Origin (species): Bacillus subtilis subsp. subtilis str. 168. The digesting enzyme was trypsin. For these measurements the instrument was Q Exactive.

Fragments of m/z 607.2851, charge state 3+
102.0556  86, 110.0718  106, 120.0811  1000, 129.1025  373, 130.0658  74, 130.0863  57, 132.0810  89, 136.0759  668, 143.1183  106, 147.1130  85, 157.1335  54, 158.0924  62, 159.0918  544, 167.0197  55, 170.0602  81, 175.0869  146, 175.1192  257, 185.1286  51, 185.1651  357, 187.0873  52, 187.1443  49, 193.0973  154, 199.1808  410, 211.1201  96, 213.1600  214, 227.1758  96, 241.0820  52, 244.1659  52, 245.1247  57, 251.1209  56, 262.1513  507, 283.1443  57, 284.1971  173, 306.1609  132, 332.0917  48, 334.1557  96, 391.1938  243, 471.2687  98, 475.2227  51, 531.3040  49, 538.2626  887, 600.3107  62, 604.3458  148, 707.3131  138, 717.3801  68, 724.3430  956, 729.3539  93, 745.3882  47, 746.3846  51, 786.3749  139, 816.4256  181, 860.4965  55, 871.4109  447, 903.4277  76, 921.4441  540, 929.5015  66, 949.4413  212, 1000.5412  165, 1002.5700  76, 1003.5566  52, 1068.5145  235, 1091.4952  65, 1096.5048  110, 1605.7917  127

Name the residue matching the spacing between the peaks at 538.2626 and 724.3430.
Gap: 186.0804 | Match: tryptophan (W) | Residue mass: 186.0793

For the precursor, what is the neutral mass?
It is 1818.833 Da, since (m/z − 1.00728) × 3 gives that value.

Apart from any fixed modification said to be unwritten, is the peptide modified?
No, none.

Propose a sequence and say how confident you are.
ARKDEEGYFWFESR
Probability correct: 99%

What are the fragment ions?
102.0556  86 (imm. E), 110.0718  106 (n/a), 120.0811  1000 (imm. F), 129.1025  373 (n/a), 130.0658  74 (n/a), 130.0863  57 (n/a), 132.0810  89 (n/a), 136.0759  668 (imm. Y), 143.1183  106 (n/a), 147.1130  85 (n/a), 157.1335  54 (n/a), 158.0924  62 (y1-NH3), 159.0918  544 (imm. W), 167.0197  55 (n/a), 170.0602  81 (n/a), 175.0869  146 (n/a), 175.1192  257 (y1), 185.1286  51 (n/a), 185.1651  357 (n/a), 187.0873  52 (n/a), 187.1443  49 (n/a), 193.0973  154 (n/a), 199.1808  410 (n/a), 211.1201  96 (b2-NH3), 213.1600  214 (n/a), 227.1758  96 (n/a), 241.0820  52 (n/a), 244.1659  52 (n/a), 245.1247  57 (y2-NH3), 251.1209  56 (n/a), 262.1513  507 (y2), 283.1443  57 (n/a), 284.1971  173 (n/a), 306.1609  132 (int. FW-CO), 332.0917  48 (n/a), 334.1557  96 (int. FW), 391.1938  243 (y3), 471.2687  98 (b4), 475.2227  51 (b8^2), 531.3040  49 (n/a), 538.2626  887 (y4), 600.3107  62 (b5), 604.3458  148 (n/a), 707.3131  138 (y5-NH3), 717.3801  68 (n/a), 724.3430  956 (y5), 729.3539  93 (b6), 745.3882  47 (n/a), 746.3846  51 (n/a), 786.3749  139 (b7), 816.4256  181 (n/a), 860.4965  55 (n/a), 871.4109  447 (y6), 903.4277  76 (n/a), 921.4441  540 (a8), 929.5015  66 (n/a), 949.4413  212 (b8), 1000.5412  165 (n/a), 1002.5700  76 (n/a), 1003.5566  52 (n/a), 1068.5145  235 (a9), 1091.4952  65 (y8), 1096.5048  110 (b9), 1605.7917  127 (n/a)

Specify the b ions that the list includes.
b4, b5, b6, b7, b8 and b9.

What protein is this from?
Uncharacterized acyl--CoA ligase YtcI (ytcI, C0SPB0), residues 403 to 416.